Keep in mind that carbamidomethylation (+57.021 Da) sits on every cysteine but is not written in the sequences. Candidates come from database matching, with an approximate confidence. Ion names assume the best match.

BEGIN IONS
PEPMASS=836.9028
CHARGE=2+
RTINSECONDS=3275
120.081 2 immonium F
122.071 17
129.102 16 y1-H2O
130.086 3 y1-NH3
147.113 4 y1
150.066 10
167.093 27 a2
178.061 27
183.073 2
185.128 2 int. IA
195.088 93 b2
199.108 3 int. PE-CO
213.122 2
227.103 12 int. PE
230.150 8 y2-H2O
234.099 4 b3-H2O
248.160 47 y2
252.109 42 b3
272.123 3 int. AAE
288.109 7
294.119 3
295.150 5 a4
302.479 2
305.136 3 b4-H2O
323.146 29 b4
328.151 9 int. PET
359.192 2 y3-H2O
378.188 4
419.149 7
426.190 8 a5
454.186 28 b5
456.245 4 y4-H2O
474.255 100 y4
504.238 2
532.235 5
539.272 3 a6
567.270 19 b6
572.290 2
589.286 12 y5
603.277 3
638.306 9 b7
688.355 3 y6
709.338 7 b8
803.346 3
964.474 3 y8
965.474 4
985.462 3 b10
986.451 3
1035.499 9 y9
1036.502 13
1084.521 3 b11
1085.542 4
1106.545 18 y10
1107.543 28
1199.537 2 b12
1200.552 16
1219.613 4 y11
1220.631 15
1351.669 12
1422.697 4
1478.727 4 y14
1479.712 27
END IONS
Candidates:
  GHGAMIAAEFVDPETK, firm
Modifications: none
Monoisotopic mass: 1671.7927 Da
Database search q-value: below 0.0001
Protein match: 4-aminobutyrate aminotransferase (gabT, A0A4Y4B4Y3)
Residues: 380-395
Observed mass: 1671.791 Da
Stretches of unproven order: G1-H2, E9-F10, P13-E14

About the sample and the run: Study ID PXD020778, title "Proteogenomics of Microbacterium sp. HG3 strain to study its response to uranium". Source organism: Microbacterium sp. Recorded for this sample: strain: HG3. Digestion: trypsin. Which instrument? Q Exactive HF.